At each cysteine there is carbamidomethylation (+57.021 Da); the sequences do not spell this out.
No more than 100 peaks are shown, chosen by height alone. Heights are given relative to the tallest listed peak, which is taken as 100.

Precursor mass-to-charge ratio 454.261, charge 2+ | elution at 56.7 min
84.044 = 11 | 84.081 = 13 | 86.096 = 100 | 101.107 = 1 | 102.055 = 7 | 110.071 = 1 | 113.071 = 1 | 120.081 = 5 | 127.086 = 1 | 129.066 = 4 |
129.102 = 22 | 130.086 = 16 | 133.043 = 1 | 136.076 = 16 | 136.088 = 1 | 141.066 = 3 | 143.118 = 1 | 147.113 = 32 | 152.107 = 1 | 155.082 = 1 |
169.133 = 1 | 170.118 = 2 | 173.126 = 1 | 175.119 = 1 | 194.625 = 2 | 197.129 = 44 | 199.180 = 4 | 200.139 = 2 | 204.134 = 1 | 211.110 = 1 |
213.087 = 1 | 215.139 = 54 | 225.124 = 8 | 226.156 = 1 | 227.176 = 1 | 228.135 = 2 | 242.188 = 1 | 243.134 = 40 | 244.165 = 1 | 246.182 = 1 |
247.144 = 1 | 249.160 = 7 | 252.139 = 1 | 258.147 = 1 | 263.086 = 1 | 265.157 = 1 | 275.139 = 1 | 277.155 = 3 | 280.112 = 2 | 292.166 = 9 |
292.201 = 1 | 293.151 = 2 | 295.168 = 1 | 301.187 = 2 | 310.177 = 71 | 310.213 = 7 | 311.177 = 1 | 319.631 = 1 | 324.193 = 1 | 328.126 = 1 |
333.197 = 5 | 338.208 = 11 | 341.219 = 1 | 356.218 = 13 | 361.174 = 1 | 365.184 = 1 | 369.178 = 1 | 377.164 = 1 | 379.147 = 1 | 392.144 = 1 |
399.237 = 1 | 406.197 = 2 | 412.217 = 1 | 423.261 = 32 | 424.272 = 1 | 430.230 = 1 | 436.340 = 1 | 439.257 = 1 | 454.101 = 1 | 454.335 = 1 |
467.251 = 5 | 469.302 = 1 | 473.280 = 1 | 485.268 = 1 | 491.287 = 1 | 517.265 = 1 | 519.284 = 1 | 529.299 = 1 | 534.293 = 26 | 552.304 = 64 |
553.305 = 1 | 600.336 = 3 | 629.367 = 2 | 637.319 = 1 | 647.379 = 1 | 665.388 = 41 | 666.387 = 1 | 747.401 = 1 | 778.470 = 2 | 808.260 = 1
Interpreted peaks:
147.113  y1
310.177  y2
423.261  y3
552.304  y4
665.388  y5
333.197  y5^2+
778.470  y6
243.134  b2
356.218  b3
129.102  y1-18
130.086  y1-17
292.166  y2-18
293.151  y2-17
534.293  y4-18
647.379  y5-18
324.193  y5-18^2+
225.124  b2-18
338.208  b3-18
467.251  b4-18
102.055  a1
215.139  a2
199.180  int. LI-28
227.176  int. LI
249.160  int. IY-28
277.155  int. IY
406.197  int. EIY
469.302  int. LIEI
519.284  int. IEIY
84.044  imm. E-18
84.081  imm. K-17
86.096  imm. L/I
101.107  imm. K
136.076  imm. Y
311.177  y2 M+1
553.305  y4 M+1
666.387  y5 M+1
Best match: ELIEIYK
Reliability: 99%
Modifications: none | Chemical formula: C43H70N8O13 | Calculated monoisotopic mass: 906.5062 Da | Explained intensity: 84% | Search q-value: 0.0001 | Source protein: MAR-binding filament-like protein 1-1 (KIW84_074473, A0A9D4ZZZ5) | Residues: 640-646

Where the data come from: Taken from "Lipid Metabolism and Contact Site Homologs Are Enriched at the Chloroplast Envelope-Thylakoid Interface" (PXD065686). Sample organism: Lathyrus oleraceus. The sample: material: chloroplast membrane fraction; extract: sucrose gradient membrane fraction, in-gel tryptic digest. Protease: trypsin. Mass spectrometer: Orbitrap Eclipse.